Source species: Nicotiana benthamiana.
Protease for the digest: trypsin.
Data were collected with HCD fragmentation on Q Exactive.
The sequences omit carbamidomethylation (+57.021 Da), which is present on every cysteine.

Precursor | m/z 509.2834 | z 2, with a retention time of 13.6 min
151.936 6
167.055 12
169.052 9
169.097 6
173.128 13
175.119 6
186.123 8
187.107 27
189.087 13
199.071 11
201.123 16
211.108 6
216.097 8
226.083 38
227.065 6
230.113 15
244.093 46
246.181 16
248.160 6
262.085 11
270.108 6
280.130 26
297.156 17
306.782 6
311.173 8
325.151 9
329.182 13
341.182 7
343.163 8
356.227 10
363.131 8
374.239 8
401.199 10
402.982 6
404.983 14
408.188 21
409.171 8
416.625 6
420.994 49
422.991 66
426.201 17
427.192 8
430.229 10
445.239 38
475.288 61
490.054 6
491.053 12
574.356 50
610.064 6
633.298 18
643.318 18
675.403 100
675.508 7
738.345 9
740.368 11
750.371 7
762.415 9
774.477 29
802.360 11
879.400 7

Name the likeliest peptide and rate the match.
ENVTVTQVK (prob. 99%)

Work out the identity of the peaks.
216.097 a2; 226.083 b2-H2O; 227.065 b2-NH3; 244.093 b2; 246.181 y2; 311.173 internal VTQ-H2O; 325.151 b3-H2O; 329.182 internal VTQ; 343.163 b3; 356.227 y3-H2O; 374.239 y3; 426.201 b4-H2O; 430.229 internal TVTQ; 475.288 y4; 574.356 y5; 675.403 y6; 774.477 y7

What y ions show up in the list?
y2, y3, y4, y5, y6 and y7.

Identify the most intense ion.
m/z 675.403, ion y6, the last 6 residues (TVTQVK), charge 1+.

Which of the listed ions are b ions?
b2 and b3.

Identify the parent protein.
Coatomer subunit delta (LOC104231067, A0A1U7WQT8, Nicotiana sylvestris), residues 123 to 131; the same sequence is also encoded elsewhere (other genes: 2).